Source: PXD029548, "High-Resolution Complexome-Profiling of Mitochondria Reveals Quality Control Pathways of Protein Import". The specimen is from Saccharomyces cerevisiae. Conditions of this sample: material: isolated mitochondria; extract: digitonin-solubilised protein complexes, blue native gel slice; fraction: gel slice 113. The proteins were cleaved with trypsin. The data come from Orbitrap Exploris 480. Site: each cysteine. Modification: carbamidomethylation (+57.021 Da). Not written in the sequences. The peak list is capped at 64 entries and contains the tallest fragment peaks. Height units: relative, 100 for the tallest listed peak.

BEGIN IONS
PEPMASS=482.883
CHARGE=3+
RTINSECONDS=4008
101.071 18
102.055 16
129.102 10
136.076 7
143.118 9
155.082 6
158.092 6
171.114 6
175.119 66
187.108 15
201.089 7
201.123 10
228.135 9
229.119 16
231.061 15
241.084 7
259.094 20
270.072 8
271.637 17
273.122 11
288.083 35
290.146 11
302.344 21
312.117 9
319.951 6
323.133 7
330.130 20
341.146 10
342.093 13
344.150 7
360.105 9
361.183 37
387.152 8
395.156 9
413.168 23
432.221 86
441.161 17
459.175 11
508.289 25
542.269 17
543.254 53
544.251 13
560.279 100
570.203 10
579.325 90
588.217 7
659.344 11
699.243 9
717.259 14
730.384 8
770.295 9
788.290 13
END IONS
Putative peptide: EDDVEEAVQAADR
Confidence in the match: firm
Molecular formula: C57H91N17O27
Monoisotopic mass: 1445.6270 Da
Share of listed intensity explained: 68%
Bonds covered: 10 of 12
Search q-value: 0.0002
Taxon: Saccharomyces cerevisiae
Residues the ladder does not order: E1-D3
Interpreted peaks: 101.071 [immonium Q], 102.055 [a1], 143.118 [int. AV-28], 158.092 [y1-17], 171.114 [int. AV], 175.119 [y1], 201.089 [int. EA], 201.123 [int. VE-28], 228.135 [int. VQ], 229.119 [int. VE], 231.061 [int. DD], 241.084 [int. EE-18], 259.094 [int. EE], 271.637 [y5-18^2], 273.122 [y2-17], 290.146 [y2], 330.130 [int. DDV], 342.093 [b3-18], 360.105 [b3], 361.183 [y3], 432.221 [y4], 441.161 [b4-18], 459.175 [b4], 542.269 [y5-18], 543.254 [y5-17], 560.279 [y5], 570.203 [b5-18], 588.217 [b5], 659.344 [y6], 699.243 [b6-18], 717.259 [b6], 730.384 [y7], 788.290 [b7]